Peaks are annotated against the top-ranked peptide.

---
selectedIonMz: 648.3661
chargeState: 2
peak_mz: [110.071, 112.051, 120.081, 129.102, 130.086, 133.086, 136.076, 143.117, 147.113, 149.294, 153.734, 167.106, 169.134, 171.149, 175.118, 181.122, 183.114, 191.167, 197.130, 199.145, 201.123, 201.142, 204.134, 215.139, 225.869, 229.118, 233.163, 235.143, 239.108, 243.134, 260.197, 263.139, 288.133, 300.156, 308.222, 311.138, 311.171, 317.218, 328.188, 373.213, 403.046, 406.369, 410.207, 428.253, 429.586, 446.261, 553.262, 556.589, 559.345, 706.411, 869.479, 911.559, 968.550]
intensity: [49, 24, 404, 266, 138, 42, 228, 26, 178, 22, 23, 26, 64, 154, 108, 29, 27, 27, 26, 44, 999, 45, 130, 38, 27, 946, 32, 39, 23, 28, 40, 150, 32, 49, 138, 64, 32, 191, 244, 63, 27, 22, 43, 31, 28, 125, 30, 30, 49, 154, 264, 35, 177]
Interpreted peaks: imm F at 120.081, y1-H2O at 129.102, y1-NH3 at 130.086, imm Y at 136.076, y1 at 147.113, int VV-CO at 171.149, int VV at 199.145, a2 at 201.123, int LE-CO at 215.139, b2 at 229.118, int VY-CO at 235.143, int LE at 243.134, y2 at 260.197, int VY at 263.139, int LEG at 300.156, int YF at 311.138, y3 at 317.218, b3 at 328.188, int VYF at 410.207, y4-H2O at 428.253, y4 at 446.261, int YFLE at 553.262, y5 at 559.345, y6 at 706.411, y7 at 869.479, y8 at 968.550
Top hit: DLVVYFLEGLK
Probability correct: 0.99
Modifications: none | Molecular formula: C63H98N12O17 | Theoretical neutral mass: 1294.7173 Da | Mass error: +0.3 ppm | Explained intensity: 81% | Observed mass: 1294.718 Da | Residues whose order the peaks leave open: D1-L2

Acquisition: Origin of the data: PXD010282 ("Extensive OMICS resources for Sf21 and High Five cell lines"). Species in the dataset: Spodoptera frugiperda and Trichoplusia ni. Recorded for this sample: strain: Sf21; material: cells; extract: tryptic peptides, high pH reversed-phase prefractionated; method: MaxQuant Andromeda peak list, HCD FTMS. Protease for the digest: trypsin. Fragment peaks have been charge-reduced to 1+ wherever their charge could be determined.